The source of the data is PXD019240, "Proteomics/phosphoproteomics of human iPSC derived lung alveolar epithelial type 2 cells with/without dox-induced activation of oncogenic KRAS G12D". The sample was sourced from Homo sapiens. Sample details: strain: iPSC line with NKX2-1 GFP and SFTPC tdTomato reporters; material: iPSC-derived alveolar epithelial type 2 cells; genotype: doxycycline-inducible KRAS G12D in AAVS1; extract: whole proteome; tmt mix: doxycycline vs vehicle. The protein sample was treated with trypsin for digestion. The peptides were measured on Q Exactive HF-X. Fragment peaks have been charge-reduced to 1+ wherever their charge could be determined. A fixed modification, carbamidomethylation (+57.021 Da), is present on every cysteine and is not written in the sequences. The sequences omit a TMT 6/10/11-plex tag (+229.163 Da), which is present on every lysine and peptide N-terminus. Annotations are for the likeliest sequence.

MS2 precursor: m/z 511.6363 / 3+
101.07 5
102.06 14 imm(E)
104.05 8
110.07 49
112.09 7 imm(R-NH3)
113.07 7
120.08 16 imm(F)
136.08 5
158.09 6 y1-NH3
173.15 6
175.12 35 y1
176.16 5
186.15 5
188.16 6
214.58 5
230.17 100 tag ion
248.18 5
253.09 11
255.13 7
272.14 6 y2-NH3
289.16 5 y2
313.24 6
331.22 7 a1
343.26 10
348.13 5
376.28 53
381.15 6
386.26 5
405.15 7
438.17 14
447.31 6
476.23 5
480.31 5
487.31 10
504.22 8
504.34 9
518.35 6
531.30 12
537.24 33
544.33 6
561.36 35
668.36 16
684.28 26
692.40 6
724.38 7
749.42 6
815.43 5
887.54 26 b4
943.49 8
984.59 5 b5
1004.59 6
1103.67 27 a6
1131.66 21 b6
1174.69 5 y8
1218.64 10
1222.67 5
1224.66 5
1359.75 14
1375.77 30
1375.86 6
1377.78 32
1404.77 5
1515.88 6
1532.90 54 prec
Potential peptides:
- EKNGPFINR | 90%
Modified residues: only the fixed ones; Calculated monoisotopic mass: 1531.8877 Da; Error: -0.4 ppm; Bond coverage: 6 of 8; Order taken from the database: K2-G4